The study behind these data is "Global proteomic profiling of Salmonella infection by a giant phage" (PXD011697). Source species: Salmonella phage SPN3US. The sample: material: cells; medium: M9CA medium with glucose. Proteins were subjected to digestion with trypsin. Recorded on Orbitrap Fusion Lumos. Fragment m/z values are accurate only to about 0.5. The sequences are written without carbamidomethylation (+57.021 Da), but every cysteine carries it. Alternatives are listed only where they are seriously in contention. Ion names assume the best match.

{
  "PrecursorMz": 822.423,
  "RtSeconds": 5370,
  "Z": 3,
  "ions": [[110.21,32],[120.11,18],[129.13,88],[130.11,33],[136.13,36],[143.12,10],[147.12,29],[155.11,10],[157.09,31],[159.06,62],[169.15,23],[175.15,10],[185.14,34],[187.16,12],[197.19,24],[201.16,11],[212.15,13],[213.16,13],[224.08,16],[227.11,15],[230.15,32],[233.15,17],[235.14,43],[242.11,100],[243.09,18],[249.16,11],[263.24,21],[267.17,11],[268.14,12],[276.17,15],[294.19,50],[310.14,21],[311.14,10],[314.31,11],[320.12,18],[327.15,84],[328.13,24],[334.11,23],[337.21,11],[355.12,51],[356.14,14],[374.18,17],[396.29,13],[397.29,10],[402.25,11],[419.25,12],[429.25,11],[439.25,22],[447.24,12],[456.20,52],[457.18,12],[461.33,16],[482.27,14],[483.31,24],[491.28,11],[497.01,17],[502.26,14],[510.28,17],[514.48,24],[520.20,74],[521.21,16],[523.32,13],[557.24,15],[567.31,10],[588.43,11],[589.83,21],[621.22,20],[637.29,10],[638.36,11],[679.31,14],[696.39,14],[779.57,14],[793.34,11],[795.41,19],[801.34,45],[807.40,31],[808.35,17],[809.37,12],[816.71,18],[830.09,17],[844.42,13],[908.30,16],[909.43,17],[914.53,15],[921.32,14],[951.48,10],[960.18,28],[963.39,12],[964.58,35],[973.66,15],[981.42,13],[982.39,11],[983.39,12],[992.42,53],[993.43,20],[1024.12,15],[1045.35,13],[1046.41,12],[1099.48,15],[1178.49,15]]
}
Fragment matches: 147.12 y1 +K, 294.19 y2 +M(ox), 212.15 y3^2 +E, 520.20 y4 +P, 621.22 y5 +T, 807.40 y6 +W, 908.30 y7 +T, 1045.35 y8 +H, 992.42 y16^2, 185.14 b2 +SP, 242.11 b3 +G, 355.12 b4 +I, 483.31 b5 +K, 461.33 b9^2, 497.01 b10^2 +A, 589.83 b11^2 +W, 779.57 b14^2 +IEH, 830.09 b15^2 +T, 973.66 b17^2 +WT, 129.13 y1-H2O, 276.17 y2-H2O, 502.26 y4-H2O, 224.08 b3-H2O, 337.21 b4-H2O, 157.09 a2, 816.71 precursor-H2O^3, 110.21 imm(H), 159.06 imm(W), 356.14 b4 isotope, 521.21 y4 isotope, 808.35 y6 isotope
Top candidate: SPGIKPVIEAWIEHTWTPEM(ox)K - 99%
Mods: oxidation on M20 | Molecular formula: C114H173N27O32S | Calculated mass: 2464.2461 Da | Share of listed intensity explained: 43% | Backbone bonds with an ion: 15 of 20 | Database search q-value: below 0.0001 | Source protein: Uncharacterized protein (SPN3US_0099, G5DEJ2) | Position in protein: 226-246 | Species: Salmonella phage | Order not fixed by the main ion series: S1-P2, P6-E9, I12-E13